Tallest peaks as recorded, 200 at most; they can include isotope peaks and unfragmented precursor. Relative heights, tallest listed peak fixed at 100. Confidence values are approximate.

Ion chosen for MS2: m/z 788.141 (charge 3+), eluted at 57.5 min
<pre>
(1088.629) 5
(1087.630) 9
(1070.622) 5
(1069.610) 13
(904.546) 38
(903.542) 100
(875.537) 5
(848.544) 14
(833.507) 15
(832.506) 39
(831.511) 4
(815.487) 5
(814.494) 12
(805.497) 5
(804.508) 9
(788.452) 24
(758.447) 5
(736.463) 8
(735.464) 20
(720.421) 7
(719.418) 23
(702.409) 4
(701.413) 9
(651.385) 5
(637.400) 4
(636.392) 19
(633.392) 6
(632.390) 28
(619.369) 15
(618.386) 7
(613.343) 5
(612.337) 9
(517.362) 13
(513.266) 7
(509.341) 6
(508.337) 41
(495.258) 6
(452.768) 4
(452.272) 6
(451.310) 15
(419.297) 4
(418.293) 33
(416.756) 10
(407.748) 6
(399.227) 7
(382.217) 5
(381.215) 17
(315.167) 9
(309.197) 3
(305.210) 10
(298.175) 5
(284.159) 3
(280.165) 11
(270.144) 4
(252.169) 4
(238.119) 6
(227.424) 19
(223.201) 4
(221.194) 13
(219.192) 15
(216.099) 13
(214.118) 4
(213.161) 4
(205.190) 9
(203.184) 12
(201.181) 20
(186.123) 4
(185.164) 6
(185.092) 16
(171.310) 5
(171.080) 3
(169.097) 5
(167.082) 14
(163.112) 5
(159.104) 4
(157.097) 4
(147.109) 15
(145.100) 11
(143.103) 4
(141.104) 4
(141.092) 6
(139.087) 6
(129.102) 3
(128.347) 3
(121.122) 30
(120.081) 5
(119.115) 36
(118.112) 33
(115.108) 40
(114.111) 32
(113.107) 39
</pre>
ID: [iTRAQ8plex]-LVDSLAPSITNVLVQGK[iTRAQ8plex] (0.99)
Modifications: an iTRAQ 8-plex tag on the N-terminus and an iTRAQ 8-plex tag on K17 | Elemental formula: C92[13C]14H184N26[15N]2O31 | Explained intensity: 73% | Bond coverage: 12 of 16 | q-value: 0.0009
Fragment matches: 451.310 is y1, 508.337 is y2, 636.392 is y3, 735.464 is y4, 848.544 is y5, 418.293 is b1, 517.362 is b2, 632.390 is b3, 719.418 is b4, 832.506 is b5, 903.542 is b6, 1087.630 is b8, 618.386 is y3-H2O, 619.369 is y3-NH3, 831.511 is y5-NH3, 701.413 is b4-H2O, 814.494 is b5-H2O, 1069.610 is b8-H2O, 804.508 is a5, 157.097 is int(PS-CO), 167.082 is int(PS-H2O), 169.097 is int(AP), 185.092 is int(PS), 185.164 is int(VL-CO), 186.123 is int(NV-CO), 213.161 is int(VL), 214.118 is int(NV), 216.099 is int(TN), 280.165 is int(PSI-H2O), 298.175 is int(PSI), 315.167 is int(TNV), 513.266 is int(PSITN), 305.210 is cleaved tag, 113.107 is reporter, 114.111 is reporter, 115.108 is reporter, 118.112 is reporter, 119.115 is reporter, 121.122 is reporter, 419.297 is b1 isotope, 509.341 is y2 isotope, 633.392 is b3 isotope, 637.400 is y3 isotope, 720.421 is b4 isotope, 736.463 is y4 isotope, 833.507 is b5 isotope, 904.546 is b6 isotope, 1070.622 is b8-H2O isotope, 1088.629 is b8 isotope

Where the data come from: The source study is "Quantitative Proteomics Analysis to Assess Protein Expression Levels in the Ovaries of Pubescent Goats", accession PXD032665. The biological material was derived from Capra hircus. Recorded for this sample: strain: Anhui white goat; material: ovary; itraq mix: prepubertal and pubertal ovaries. Proteolysis was carried out with trypsin. The mass spectrometer used for acquisition was Q Exactive HF.